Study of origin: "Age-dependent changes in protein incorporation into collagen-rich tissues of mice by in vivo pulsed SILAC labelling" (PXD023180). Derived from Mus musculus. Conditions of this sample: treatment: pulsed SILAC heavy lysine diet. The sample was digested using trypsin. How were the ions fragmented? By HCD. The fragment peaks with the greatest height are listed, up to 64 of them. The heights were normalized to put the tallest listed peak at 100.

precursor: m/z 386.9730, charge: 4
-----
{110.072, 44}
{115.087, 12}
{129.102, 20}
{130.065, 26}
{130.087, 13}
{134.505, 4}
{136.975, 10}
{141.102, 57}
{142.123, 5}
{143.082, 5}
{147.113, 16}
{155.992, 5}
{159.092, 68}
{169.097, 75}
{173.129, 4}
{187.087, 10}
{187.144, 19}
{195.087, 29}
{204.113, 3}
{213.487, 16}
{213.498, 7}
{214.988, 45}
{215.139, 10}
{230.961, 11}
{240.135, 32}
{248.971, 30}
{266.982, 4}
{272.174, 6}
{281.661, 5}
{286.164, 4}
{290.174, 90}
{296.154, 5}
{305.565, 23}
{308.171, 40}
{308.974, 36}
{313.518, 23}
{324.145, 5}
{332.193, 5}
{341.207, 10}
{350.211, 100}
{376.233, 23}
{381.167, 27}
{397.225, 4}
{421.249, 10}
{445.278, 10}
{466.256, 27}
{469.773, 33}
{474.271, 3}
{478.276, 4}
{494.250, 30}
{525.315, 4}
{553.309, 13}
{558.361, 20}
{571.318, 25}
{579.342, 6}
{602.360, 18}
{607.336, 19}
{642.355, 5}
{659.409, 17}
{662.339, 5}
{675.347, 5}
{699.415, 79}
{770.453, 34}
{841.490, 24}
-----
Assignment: LGHWLPAAPGRLEK
Certainty: secure
Also possible: none
PTMs: none
Molecular formula: C72H113N21O17
Calculated monoisotopic mass: 1543.8623 Da
Intensity explained: 63%
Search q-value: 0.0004
Protein: EMILIN-1 (Emilin1, Q99K41)
Residues: 436-449
Peak labels:
147.11,y1
602.36,y5
699.42,y6
350.21,y6++
770.45,y7
841.49,y8
421.25,y8++
469.77,y9++
313.52,y9+++
308.17,b3
494.25,b4
607.34,b5
129.10,y1-H2O
130.09,y1-NH3
341.21,y6-H2O++
466.26,a4
579.34,a5
115.09,int(AA-CO)
141.10,int(PA-CO)
143.08,int(AA)
169.10,int(PA)
195.09,int(GH)
240.14,int(PAA)
324.15,int(HW)
381.17,int(GHW)
397.23,int(WLP)
553.31,int(PGRLE)
110.07,immonium H
159.09,immonium W